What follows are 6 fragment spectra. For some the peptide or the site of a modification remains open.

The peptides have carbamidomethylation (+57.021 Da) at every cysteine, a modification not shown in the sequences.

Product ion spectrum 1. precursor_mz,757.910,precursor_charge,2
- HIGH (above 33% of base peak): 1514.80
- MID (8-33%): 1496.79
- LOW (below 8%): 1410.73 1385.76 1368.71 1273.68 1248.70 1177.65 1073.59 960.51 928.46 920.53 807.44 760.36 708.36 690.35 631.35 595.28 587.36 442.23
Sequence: EHAGK[Lactyl]IGYPVMIK
Certainty: tentative
Other contenders: none close
Fragment assignments: 587.36 [y5], 595.28 [b5], 690.35 [b6-H2O], 708.36 [b6], 807.44 [y7], 920.53 [y8], 928.46 [b8], 1177.65 [y10], 1248.70 [y11], 1368.71 [b12], 1385.76 [y12], 1514.80 [parent]

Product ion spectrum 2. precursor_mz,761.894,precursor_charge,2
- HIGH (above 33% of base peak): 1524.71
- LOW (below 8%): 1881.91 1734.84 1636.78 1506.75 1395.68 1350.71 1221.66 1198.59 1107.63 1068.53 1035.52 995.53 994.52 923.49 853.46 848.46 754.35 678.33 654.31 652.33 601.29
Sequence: TAENLAAK[Lactyl]YNISR
Certainty: tentative
Other contenders: none close
Fragment assignments: 652.33 [y5], 654.31 [b7-NH3], 923.49 [y7], 994.52 [y8], 1107.63 [y9], 1221.66 [y10], 1350.71 [y11]

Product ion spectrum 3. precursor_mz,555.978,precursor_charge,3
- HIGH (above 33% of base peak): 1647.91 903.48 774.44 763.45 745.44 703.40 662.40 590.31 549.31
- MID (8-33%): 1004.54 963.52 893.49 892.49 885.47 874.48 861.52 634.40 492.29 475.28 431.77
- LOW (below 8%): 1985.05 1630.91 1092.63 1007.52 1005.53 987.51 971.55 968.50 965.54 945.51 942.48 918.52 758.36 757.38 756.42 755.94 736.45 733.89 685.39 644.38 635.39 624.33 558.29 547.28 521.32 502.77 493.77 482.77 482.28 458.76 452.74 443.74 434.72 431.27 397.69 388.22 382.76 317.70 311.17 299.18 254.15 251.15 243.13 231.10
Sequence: HLAGLGLTEAIDK[hydroxyisobutyryl]NK
Certainty: good
Other contenders: none close
From protein: Serpin H1 (Serpinh1, P19324)
Species: Mus musculus
Fragment assignments: 231.10 [internal TE], 251.15 [b2], 443.74 [y7-NH3^2+], 475.28 [y3], 492.29 [b5], 493.77 [y8-H2O^2+], 502.77 [y8^2+], 521.32 [a6], 549.31 [b6], 590.31 [y4], 634.40 [a7], 644.38 [b7-H2O], 662.40 [b7], 685.39 [y5-H2O], 703.40 [y5], 745.44 [b8-H2O], 755.94 [y14-H2O^2+], 756.42 [y6-H2O], 763.45 [b8], 774.44 [y6], 874.48 [b9-H2O], 885.47 [y7-H2O], 892.49 [b9], 893.49 [b9 iso1], 903.48 [y7], 945.51 [b10-H2O], 963.52 [b10], 987.51 [y8-NH3], 1004.54 [y8]

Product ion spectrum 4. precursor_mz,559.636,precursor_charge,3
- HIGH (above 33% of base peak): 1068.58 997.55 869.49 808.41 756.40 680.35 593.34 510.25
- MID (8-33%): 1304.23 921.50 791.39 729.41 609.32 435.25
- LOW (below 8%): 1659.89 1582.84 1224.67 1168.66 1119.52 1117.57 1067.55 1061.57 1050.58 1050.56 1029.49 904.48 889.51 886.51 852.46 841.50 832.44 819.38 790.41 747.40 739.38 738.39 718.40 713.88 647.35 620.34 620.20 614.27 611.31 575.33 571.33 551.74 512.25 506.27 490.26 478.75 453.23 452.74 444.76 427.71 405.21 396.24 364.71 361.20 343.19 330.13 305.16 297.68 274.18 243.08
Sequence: HIQK[hydroxyisobutyryl]YLQAVGMFR
Certainty: good
Other contenders: none close
From protein: Cytoplasmic aconitate hydratase (Aco1, P28271)
Species: Mus musculus
Fragment assignments: 305.16 [y5^2+], 361.20 [b3-H2O], 405.21 [internal YLQ], 435.25 [b6^2+], 452.74 [y8-NH3^2+], 453.23 [y3], 490.26 [b7-H2O^2+], 510.25 [y4], 575.33 [b4-H2O], 593.34 [b4], 609.32 [y5], 680.35 [y6], 713.88 [y11^2+], 738.39 [b5-H2O], 739.38 [b5-NH3], 756.40 [b5], 791.39 [y7-NH3], 808.41 [y7], 852.46 [b6-NH3], 869.49 [b6], 904.48 [y8-NH3], 921.50 [y8], 997.55 [b7], 1050.58 [b8-H2O], 1068.58 [b8], 1224.67 [b10]

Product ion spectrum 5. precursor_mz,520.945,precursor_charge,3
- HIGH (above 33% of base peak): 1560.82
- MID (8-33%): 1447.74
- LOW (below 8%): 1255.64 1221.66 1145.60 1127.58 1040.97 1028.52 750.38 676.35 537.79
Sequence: LPEFK[hydroxyisobutyryl]FWHAATK
Certainty: speculative
Other contenders: LPEFKFWHAATK[hydroxyisobutyryl] [speculative]
Fragment assignments for the leading candidate: 537.79 [y8^2+], 1221.66 [y9], 1447.74 [y11], 1560.82 [parent]

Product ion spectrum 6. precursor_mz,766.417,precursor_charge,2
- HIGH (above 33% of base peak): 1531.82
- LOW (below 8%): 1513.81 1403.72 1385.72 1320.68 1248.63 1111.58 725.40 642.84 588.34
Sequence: VIAHGK[hydroxyisobutyryl]DHPTAATK
Certainty: speculative
Other contenders: none close
Fragment assignments: 588.34 [y6], 642.84 [b12^2+], 725.40 [y7], 1111.58 [y10], 1248.63 [y11], 1385.72 [b13], 1531.82 [parent]

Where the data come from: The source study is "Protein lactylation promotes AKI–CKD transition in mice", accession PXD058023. Taxonomy: Mus musculus. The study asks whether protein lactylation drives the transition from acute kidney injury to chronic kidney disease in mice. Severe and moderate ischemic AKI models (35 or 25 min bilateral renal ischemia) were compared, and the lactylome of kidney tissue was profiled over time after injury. Digestion enzyme: trypsin. Run on timsTOF Pro. Multiply charged fragments may be listed at their singly charged m/z, since the data were charge-deconvoluted.